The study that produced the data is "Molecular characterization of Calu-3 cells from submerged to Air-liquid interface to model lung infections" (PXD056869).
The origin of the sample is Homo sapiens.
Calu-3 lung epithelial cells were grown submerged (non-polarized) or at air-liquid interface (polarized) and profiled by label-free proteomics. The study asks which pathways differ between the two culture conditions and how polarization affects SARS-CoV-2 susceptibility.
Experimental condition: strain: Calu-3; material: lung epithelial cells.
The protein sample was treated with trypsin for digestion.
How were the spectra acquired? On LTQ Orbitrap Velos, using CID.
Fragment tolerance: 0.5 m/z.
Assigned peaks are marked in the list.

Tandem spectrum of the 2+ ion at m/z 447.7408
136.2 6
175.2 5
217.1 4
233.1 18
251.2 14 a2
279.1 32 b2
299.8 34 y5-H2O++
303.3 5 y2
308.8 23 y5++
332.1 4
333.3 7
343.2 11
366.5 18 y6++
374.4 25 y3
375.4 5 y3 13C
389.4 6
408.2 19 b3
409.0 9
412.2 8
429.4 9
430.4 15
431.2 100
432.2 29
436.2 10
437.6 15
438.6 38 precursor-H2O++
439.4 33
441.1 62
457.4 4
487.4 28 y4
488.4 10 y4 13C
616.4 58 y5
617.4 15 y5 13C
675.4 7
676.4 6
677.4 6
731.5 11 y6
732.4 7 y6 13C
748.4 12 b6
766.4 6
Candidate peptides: {"YDELARK": "99%"}
Mods: none
Calculated mass: 893.4607 Da
Precursor mass error: +7.1 ppm
Bonds covered: 6 of 6
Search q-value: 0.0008
Protein match: Keratin, type I cytoskeletal 18 (KRT18, P05783)
Species: Homo sapiens
Measured neutral mass: 893.467 Da
Peptide ends: one end was not made by the enzyme
Residues whose order the peaks leave open: none